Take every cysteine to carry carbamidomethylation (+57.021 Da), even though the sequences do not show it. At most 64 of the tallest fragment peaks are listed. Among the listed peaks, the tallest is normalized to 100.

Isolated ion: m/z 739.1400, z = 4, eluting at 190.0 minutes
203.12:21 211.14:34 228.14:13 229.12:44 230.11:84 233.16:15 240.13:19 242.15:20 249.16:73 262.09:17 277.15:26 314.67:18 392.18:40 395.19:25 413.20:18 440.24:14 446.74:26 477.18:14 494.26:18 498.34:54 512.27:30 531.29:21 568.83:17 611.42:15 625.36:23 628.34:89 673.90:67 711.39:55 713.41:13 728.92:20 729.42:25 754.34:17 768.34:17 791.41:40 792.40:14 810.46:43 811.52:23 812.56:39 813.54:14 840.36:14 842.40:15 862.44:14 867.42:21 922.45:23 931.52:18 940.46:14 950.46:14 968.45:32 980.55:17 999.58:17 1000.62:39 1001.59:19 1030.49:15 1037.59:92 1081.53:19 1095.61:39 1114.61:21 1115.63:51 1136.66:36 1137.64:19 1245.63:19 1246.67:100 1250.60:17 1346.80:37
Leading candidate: EVTTVLQADSAEYAQPLVGGIVGTLHQR selected as M+1 (moderate); or EVTTVLQ(deam)ADSAEYAQPLVGGIVGTLHQR (very weak); or EVTTVLQADSAEYAQ(deam)PLVGGIVGTLHQR (very weak)
What each peak is (top candidate): 228.14 -> int(GGI), 229.12 -> b2, 413.20 -> b4-H2O, 440.24 -> y3, 512.27 -> b5-H2O, 568.83 -> y11++, 625.36 -> b6-H2O, 673.90 -> y13++, 711.39 -> y6, 728.92 -> y14-H2O++, 729.42 -> y14-NH3++, 810.46 -> y7, 940.46 -> b9-NH3, 1037.59 -> y10, 1136.66 -> y11, 1346.80 -> y13

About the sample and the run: Species of origin: Homo sapiens. Conditions of this sample: strain: OVISE; material: cultured cells; genotype: ARID1A mutant with tet-inducible wild-type ARID1A; treatment: doxycycline (ARID1A induction); dose: 1 µg/ml; time: 96 h; medium: RPMI 1640 with 10% fetal calf serum. Digestion: trypsin. The spectra were recorded with HCD fragmentation.